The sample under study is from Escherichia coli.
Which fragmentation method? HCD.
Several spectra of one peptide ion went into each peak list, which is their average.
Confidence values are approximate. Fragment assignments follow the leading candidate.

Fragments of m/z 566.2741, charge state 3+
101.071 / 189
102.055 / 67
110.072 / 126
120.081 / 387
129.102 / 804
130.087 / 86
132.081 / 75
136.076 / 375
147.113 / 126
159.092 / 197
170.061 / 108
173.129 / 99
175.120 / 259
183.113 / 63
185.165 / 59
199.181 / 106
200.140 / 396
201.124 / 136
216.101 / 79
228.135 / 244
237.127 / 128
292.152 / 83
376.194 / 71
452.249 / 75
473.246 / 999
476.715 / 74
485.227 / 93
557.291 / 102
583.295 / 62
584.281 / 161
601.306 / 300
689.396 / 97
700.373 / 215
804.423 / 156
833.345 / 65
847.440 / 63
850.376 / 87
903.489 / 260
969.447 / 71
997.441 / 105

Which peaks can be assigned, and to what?
101.071 imm Q, 102.055 imm E, 120.081 imm F, 136.076 imm Y, 159.092 imm W, 175.120 y1, 200.140 int. VQ-CO, 228.135 int. VQ, 237.127 y4++, 292.152 y5-H2O++, 376.194 y3, 473.246 y4, 583.295 y5-H2O, 584.281 y5-NH3, 601.306 y5, 700.373 y6, 833.345 b6-NH3, 847.440 y7, 850.376 b6, 969.447 a7, 997.441 b7

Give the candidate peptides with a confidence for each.
WEDKQYFVQPSNR
Confidence: 99%

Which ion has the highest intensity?
Peak at m/z 473.246, assigned y4: the last 4 residues (PSNR), charge 1+.